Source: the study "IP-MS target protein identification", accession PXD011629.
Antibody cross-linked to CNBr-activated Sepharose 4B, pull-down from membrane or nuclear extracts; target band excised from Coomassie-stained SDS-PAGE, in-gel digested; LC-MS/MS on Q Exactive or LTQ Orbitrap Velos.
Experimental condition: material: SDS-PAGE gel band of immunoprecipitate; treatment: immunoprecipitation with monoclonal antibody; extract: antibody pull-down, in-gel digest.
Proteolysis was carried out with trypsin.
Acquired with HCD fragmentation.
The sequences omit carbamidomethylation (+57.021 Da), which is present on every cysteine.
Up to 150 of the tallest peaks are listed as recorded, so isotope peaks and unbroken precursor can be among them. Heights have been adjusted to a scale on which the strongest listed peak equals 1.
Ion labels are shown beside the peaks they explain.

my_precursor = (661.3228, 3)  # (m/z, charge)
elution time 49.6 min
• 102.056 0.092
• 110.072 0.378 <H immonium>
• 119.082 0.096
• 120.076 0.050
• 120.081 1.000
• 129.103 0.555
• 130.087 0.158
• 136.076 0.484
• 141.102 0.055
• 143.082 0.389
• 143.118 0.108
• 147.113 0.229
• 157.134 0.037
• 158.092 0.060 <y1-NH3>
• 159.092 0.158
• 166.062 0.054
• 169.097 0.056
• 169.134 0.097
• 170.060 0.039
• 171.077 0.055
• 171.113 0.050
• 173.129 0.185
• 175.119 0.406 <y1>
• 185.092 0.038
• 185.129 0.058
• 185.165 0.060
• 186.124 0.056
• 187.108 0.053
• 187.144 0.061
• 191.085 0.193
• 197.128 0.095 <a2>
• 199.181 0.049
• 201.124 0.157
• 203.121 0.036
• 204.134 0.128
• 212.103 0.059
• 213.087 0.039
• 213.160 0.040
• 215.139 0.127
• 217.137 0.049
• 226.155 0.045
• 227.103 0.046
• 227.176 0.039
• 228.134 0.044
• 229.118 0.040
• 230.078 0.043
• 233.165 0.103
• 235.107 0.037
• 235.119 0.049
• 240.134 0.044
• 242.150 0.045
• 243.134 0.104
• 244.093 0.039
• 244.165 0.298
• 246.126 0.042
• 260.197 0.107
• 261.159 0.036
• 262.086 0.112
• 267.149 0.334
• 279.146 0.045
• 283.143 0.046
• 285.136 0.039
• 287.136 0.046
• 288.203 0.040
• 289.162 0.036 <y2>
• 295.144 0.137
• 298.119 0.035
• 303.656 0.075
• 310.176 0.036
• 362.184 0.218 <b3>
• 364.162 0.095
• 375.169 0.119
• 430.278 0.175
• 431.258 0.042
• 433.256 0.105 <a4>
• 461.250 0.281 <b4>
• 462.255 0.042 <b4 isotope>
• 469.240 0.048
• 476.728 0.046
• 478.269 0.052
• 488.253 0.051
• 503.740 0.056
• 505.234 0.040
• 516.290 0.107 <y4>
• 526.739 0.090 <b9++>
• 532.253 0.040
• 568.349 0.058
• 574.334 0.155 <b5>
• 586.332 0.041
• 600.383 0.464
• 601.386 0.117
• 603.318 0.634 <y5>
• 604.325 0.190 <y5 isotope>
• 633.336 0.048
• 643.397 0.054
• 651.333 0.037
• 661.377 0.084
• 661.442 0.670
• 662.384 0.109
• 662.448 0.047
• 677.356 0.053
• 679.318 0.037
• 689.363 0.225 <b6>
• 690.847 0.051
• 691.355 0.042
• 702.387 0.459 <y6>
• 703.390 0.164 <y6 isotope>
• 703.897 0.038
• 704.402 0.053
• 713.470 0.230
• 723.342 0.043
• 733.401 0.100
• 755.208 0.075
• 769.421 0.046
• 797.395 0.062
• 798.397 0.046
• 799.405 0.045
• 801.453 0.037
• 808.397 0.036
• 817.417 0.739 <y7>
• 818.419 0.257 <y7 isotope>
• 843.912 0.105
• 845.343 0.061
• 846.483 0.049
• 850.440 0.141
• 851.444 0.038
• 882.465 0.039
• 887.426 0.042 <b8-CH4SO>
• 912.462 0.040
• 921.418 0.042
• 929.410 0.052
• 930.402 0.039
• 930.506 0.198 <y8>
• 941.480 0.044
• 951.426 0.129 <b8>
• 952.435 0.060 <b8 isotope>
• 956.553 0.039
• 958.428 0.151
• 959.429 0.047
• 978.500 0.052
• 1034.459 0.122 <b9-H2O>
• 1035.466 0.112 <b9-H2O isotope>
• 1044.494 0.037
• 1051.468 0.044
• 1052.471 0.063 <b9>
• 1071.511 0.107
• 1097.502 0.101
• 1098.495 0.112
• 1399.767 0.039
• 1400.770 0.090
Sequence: [Gln->pyro-Glu]-QIHVIDM[Oxidation]DTIDVSNLNR (probable)
Mass error: -5.5 ppm; Backbone bonds with an ion: 12 of 16; From protein: NEDD8-activating enzyme E1 catalytic subunit (UBA3, Q8TBC4); Position in protein: 95-111; Measured neutral mass: 1980.947 Da
Probably co-isolated: DRPMEESLLLFEAM[Oxidation]RK (3+), giving 147.113 [y1] | 797.395 [y6] | 845.343 [b7] | 958.428 [b8] | 1071.511 [b9]